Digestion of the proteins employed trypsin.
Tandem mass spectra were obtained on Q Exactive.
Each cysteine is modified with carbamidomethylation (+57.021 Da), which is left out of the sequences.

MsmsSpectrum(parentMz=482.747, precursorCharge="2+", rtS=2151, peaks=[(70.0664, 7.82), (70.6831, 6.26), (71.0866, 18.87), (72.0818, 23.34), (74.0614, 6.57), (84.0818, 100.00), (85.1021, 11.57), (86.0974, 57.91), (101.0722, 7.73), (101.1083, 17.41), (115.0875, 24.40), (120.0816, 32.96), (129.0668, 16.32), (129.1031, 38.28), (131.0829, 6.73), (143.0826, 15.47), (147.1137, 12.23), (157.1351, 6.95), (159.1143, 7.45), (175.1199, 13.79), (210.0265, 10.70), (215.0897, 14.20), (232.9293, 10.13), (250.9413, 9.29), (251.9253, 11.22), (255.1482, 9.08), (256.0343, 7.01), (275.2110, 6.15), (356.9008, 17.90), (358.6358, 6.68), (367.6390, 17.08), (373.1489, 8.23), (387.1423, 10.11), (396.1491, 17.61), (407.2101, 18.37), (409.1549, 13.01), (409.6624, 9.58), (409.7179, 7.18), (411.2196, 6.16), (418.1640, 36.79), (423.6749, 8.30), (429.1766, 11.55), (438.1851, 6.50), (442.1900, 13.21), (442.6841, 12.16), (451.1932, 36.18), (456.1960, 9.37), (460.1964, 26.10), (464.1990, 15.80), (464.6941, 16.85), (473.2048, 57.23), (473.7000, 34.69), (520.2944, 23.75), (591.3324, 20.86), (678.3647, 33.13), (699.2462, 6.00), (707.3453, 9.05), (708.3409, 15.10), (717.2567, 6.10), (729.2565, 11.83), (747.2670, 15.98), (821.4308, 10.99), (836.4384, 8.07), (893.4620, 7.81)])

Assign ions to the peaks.
| m/z | ion |
|---|---|
| 175.1199 | y(1) |
| 407.2101 | y(3) |
| 520.2944 | y(4) |
| 591.3324 | y(5) |
| 678.3647 | y(6) |
| 836.4384 | y(8) |
| 893.4620 | y(9) |
| 129.0668 | b(2) |
| 409.7179 | y(8)-H2O++ |
| 101.0722 | a(2) |
| 74.0614 | T immonium |
| 86.0974 | L/I immonium |

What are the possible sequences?
AGGTSAITMR (prob. 0.99)